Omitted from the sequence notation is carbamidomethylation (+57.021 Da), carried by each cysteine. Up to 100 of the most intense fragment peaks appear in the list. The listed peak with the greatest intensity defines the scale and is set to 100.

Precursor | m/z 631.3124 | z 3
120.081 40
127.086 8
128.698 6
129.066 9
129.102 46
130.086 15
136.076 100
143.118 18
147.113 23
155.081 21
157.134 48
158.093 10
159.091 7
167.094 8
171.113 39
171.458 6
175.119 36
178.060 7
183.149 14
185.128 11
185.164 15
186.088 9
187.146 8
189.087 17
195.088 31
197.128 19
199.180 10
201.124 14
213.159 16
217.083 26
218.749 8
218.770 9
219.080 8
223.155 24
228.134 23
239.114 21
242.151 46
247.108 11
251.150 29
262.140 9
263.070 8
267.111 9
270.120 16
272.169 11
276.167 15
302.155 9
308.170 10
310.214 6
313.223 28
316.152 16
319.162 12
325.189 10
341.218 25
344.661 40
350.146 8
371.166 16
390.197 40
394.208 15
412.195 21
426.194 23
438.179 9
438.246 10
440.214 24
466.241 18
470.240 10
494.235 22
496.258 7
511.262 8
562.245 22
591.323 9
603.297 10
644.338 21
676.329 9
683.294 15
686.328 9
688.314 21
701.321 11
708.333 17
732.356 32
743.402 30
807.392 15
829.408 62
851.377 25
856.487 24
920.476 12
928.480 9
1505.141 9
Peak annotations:
m/z 129.102: y1-H2O
m/z 130.086: y1-NH3
m/z 136.076: imm(Y)
m/z 147.113: y1
m/z 223.155: a2
m/z 228.134: internal GLG
m/z 251.150: b2
m/z 262.140: y2
m/z 310.214: internal IVP
m/z 316.152: b5++
m/z 319.162: y3
m/z 325.189: internal PGLG
m/z 344.661: b6++
m/z 390.197: y4
m/z 426.194: b7++
m/z 440.214: internal PGLGD
m/z 466.241: a4
m/z 494.235: b4
m/z 562.245: y6
m/z 688.314: b6
m/z 732.356: y8
m/z 807.392: b16-NH3++
m/z 829.408: y9
m/z 851.377: b7
m/z 928.480: y10
Ranked matches:
- HLNEHGYIVPGLGDAGDK: confident, 99%
Mods: none; Monoisotopic mass: 1890.9224 Da; Precursor mass error: -3.7 ppm; Share of listed intensity explained: 41%; Backbone bonds with an ion: 13 of 17; Protein's organism: Proteus mirabilis; Order not fixed by the main ion series: H1-L2, N3-E4, G11-L12, G13-D14

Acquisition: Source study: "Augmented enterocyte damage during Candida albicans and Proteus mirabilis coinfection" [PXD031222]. The study's record names Candida albicans and Proteus mirabilis HI4320. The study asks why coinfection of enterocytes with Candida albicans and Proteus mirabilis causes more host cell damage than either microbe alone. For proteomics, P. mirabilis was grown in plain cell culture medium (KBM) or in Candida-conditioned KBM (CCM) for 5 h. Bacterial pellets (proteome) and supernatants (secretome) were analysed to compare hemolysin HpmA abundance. Sample details: strain: HI4320; medium: KBM cell culture medium; treatment: none (unconditioned medium); time: 5 h. The protease used was trypsin. MS used: Q Exactive HF.